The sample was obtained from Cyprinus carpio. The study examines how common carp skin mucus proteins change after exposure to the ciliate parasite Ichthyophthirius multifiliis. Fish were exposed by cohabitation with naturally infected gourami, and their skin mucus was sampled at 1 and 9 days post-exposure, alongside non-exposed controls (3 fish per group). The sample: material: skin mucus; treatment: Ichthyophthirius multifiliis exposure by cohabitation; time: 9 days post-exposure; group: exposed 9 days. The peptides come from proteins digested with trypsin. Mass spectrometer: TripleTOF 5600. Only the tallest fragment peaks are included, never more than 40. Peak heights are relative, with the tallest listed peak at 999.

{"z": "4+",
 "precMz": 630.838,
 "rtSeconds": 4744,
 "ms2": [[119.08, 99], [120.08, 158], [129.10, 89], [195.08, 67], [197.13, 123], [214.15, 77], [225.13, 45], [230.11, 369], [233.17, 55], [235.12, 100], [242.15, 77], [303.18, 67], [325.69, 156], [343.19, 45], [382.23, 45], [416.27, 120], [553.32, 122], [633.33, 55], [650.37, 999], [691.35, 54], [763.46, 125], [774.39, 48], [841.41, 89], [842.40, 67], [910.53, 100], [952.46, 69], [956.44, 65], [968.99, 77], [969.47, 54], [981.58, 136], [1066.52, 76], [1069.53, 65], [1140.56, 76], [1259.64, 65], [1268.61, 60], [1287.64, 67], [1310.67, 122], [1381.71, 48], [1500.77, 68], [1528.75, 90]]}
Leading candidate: TQIQINNRLDDLDAFLPHLQR
Match probability: 90%
Modified residues: none
Intensity explained: 57%
Measured neutral mass: 2519.323 Da
Order not fixed by the main ion series: T1-Q2, I3-I5, N6-D13, Q20-R21
Peak annotations: 120.08 -> immonium F, 230.11 -> b2, 235.12 -> int(PH), 303.18 -> y2, 325.69 -> y5^2, 382.23 -> y6^2, 416.27 -> y3, 553.32 -> y4, 650.37 -> y5, 763.46 -> y6, 910.53 -> y7, 968.99 -> y16^2, 981.58 -> y8